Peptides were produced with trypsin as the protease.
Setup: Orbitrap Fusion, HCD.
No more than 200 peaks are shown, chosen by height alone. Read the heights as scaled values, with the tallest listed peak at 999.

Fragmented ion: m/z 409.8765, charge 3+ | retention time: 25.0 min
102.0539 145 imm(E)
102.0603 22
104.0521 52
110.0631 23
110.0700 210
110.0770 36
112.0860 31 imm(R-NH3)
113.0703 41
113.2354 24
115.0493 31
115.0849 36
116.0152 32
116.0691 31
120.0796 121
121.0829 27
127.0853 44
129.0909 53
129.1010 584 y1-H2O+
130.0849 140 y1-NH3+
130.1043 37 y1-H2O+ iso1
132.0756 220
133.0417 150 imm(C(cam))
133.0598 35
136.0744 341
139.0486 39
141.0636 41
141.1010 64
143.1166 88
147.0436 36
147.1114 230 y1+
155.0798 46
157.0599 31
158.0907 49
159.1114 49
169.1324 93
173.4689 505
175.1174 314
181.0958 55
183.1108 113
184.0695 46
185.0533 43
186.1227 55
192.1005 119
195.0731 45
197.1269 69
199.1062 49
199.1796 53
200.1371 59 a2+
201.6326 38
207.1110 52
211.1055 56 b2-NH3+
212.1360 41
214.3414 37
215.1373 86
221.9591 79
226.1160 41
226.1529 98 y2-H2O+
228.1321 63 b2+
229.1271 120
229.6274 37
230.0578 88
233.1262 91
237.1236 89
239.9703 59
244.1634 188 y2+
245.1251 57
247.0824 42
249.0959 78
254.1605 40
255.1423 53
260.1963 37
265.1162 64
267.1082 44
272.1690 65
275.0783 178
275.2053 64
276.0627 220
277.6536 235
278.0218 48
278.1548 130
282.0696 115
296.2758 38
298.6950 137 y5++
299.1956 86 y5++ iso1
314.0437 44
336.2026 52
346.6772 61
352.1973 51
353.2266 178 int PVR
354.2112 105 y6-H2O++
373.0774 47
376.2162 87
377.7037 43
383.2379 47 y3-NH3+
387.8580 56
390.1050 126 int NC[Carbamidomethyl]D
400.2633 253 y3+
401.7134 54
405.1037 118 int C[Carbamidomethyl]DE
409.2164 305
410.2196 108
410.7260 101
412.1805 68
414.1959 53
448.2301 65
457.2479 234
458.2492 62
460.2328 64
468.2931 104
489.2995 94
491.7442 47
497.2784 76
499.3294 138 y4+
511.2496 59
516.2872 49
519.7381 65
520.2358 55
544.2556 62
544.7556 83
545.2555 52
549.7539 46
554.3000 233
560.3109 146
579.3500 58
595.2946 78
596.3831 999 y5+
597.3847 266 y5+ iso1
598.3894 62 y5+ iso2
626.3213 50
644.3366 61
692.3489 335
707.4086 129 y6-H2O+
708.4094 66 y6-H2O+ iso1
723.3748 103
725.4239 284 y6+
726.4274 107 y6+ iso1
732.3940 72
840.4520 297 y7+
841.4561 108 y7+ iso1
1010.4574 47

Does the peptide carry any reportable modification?
Yes, this peptide carries carbamidomethylation on C3.

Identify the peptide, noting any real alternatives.
INC[Carbamidomethyl]DEPVRPK, 0.99

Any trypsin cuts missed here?
No.

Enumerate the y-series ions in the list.
y1, y2, y3, y4, y5, y6 and y7.

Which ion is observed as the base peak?
The annotation at m/z 596.3831 is y5+, which stands for the last 5 residues (PVRPK), charge 1+.

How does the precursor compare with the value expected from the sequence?
Error -0.1 ppm vs. calculated m/z 409.8765.